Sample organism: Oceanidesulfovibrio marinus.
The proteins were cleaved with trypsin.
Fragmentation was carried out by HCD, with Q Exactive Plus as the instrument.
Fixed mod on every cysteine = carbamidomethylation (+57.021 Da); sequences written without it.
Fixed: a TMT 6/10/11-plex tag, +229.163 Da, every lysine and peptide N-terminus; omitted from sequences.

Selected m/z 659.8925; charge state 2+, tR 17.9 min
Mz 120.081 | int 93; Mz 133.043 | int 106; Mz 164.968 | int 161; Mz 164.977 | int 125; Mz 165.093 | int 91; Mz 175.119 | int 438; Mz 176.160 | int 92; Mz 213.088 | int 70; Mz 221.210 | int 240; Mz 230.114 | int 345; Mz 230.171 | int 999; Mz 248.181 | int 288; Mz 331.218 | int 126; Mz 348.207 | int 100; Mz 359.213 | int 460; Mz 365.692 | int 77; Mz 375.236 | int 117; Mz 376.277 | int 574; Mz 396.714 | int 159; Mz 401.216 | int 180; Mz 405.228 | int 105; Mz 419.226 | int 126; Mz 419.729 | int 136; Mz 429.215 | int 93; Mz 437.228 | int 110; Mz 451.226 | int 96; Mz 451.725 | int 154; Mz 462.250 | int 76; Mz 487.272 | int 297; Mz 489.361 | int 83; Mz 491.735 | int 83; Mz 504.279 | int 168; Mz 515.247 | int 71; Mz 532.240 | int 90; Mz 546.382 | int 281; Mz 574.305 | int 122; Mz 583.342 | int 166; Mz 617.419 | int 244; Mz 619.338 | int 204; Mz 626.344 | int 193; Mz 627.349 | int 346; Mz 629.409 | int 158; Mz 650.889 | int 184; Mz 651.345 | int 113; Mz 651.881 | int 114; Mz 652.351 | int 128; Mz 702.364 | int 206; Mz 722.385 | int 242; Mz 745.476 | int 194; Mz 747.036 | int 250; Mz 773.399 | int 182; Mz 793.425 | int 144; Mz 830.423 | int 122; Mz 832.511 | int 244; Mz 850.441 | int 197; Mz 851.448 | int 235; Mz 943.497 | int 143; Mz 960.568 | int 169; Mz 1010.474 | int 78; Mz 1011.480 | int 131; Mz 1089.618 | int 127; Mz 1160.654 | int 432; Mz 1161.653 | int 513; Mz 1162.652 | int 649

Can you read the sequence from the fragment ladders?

Precursor m/z = 659.8925, charge = 2+, neutral mass = 1317.770 Da.

From a start of water plus a proton (19.018), the y ions read from the C-terminal end:
y1 376.277: +357.259 = K(+229.16)
y2 489.361: +113.084 = L/I
y3 546.382: +57.021 = G
y4 617.419: +71.037 = A
y 745.476: +128.057 = a gap consistent with Q, or A + G
y 832.511: +87.035 = S
y 960.568: +128.057 = Q
The last y ion falls 358.21 short of MH+, which corresponds to E with the terminal +229.16

The b ladder begins at 1.007 (a proton) and is read from the N-terminus:
b1 359.213: +358.206 = E with the terminal +229.16
b2 487.272: +128.059 = Q
b3 574.305: +87.033 = S
b 702.364: +128.059 = a gap consistent with Q, or A + G
b 773.399: +71.035 = A
b 830.423: +57.024 = G
b 943.497: +113.074 = L/I
Delta (MH+ - H2O - last b): 357.27 = K(+229.16)

So far the sequence reads EQS<gap 128.059>AGLK, with masses in place of the unread parts. Mass does not tell L from I, so L stands for either.

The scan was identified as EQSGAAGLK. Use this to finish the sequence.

GA weighs 128.059, for the gap of 128.059.
Peptide mass: 1317.766 Da (calculated).

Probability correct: 0.99
Assignments: y1+ 376.28; y2+ 489.36; y3+ 546.38; y4+ 617.42; y6+ 745.48; y7+ 832.51; y8+ 960.57; b1+ 359.21; b2+ 487.27; b3+ 574.31; b5+ 702.36; b6+ 773.40; b7+ 830.42; b8+ 943.50; a1+ 331.22; precursor-H2O++ 650.89; whole tag 230.17